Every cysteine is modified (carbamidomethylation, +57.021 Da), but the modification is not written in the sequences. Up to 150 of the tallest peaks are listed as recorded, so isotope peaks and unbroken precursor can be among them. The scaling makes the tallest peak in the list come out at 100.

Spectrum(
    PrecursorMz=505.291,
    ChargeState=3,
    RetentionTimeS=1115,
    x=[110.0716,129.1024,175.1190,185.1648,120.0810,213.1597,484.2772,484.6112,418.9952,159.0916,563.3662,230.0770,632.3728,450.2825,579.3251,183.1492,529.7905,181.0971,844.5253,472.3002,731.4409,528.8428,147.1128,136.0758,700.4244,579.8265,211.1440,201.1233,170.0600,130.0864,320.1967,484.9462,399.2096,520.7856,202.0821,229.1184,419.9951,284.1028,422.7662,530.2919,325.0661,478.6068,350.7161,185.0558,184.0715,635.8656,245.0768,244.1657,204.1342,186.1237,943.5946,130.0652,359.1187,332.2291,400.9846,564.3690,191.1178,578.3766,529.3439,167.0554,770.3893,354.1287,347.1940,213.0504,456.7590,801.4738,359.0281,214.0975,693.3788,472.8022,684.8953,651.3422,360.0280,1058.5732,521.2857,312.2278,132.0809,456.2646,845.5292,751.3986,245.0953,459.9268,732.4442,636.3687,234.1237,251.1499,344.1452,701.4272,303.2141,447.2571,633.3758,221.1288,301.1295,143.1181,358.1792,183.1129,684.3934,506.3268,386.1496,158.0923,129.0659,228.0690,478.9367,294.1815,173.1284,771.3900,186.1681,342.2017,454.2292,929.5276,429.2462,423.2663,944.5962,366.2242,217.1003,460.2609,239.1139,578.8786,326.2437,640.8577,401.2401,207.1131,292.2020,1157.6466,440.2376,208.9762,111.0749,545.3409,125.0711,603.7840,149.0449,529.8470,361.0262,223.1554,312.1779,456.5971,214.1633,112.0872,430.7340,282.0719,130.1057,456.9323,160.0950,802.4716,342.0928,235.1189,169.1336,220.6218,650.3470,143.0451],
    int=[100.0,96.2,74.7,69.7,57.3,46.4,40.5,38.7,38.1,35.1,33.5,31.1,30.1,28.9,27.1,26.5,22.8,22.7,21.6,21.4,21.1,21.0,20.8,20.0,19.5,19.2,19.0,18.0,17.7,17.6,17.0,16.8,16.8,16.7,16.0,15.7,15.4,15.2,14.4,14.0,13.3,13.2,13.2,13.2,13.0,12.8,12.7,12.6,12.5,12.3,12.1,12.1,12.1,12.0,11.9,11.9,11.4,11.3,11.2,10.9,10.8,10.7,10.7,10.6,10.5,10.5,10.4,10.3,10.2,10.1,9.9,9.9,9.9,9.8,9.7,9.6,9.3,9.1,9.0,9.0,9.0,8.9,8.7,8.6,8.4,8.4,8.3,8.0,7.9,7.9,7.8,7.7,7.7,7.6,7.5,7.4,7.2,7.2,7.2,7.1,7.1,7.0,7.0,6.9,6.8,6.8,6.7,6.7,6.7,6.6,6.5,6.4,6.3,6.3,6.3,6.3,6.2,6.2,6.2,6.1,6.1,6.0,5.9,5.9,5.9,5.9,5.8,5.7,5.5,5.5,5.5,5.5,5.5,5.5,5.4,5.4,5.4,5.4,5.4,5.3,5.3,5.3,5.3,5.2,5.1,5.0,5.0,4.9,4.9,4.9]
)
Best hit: NDEVIVLVGKDKGK
Chance of being right: 99%
PTMs: none | Calculated monoisotopic mass: 1512.8512 Da | Share of listed intensity explained: 23% | Protein match: Large ribosomal subunit protein uL24 (rplX, B6EPT6) | Residues: 8-21 | Taxon: Aliivibrio salmonicida | Stretches of unproven order: N1-D2, G9-K10
Marked peaks:
y(1) 147.1128
y(2) 204.1342
y(3) 332.2291
y(4) 447.2571
y(6) 632.3728
y(7) 731.4409
y(7)++ 366.2242
y(8) 844.5253
y(8)++ 422.7662
y(9) 943.5946
y(9)++ 472.3002
y(10)++ 528.8428
y(11)++ 578.3766
b(2) 230.0770
b(3) 359.1187
y(1)-H2O 129.1024
y(1)-NH3 130.0864
y(2)-H2O 186.1237
y(4)-H2O 429.2462
b(2)-NH3 213.0504
b(3)-NH3 342.0928
a(2) 202.0821
y(1)-H2O 13C 130.1057
y(8)++ 13C 423.2663
y(9)++ 13C 472.8022
y(10)++ 13C 529.3439
y(10)++ 13C2 529.8470
y(11)++ 13C 578.8786
y(6) 13C 633.3758
y(7) 13C 732.4442
y(8) 13C 845.5292
y(9) 13C 944.5962
Likely interfering peptide: M[Oxidation]PIVEQTHLFKR, charge 3, m/z 505.61; its peaks: y(1) 175.1190, b(2) 245.0953, y(2) 303.2141, b(3) 358.1792, y(3) 450.2825, y(4) 563.3662, y(5) 700.4244, y(6) 801.4738, y(7) 929.5276, y(8) 1058.5732, y(9) 1157.6466

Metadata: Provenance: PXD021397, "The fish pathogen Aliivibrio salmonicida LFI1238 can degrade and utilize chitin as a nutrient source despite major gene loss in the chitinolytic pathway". organism=Aliivibrio salmonicida LFI1238. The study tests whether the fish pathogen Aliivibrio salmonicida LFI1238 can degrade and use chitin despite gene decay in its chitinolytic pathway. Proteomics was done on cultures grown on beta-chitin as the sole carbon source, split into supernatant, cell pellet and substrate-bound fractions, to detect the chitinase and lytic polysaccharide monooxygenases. Sample details: strain: LFI1238; medium: minimal medium with 1% beta-chitin as sole carbon source; time: mid-exponential phase. Proteins were cut into peptides with trypsin. The instrument in this experiment was Q Exactive; ions were fragmented by HCD.